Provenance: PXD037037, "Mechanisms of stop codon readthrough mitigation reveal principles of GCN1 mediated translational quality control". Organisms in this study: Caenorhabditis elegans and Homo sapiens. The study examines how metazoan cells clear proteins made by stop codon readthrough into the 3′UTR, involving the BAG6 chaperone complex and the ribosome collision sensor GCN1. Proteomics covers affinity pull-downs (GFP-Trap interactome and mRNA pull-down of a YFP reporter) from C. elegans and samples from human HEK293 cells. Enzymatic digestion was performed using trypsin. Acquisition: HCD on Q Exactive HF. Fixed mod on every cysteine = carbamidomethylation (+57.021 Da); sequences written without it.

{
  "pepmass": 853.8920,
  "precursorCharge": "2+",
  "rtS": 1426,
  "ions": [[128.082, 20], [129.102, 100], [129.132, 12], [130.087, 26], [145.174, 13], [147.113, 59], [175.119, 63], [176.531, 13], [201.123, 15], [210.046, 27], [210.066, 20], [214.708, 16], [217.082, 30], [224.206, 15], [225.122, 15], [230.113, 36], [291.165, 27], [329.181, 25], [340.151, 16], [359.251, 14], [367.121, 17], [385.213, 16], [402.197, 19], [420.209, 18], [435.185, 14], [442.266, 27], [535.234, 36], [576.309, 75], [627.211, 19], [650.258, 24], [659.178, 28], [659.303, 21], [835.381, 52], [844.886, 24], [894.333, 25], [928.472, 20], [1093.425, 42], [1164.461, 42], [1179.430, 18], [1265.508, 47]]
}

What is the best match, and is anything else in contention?
KAELTAAQDEDDEGSK (confidence 0.99)

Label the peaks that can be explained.
y1-H2O = 129.10, y1-NH3 = 130.09, y1 = 147.11, y3 = 291.17, b3 = 329.18, y4-H2O = 402.20, y4 = 420.21, b4 = 442.27, y5 = 535.23, y6 = 650.26, p-H2O^2+ = 844.89, y8 = 894.33, b9 = 928.47, y10 = 1093.43, y11 = 1164.46, y12 = 1265.51

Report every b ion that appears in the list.
b3, b4 and b9.

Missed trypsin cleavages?
Yes, 1: after K1.

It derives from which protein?
LRRCT domain-containing protein (lron-7, A0A4V0IJI7, Caenorhabditis elegans), residues 42 to 57.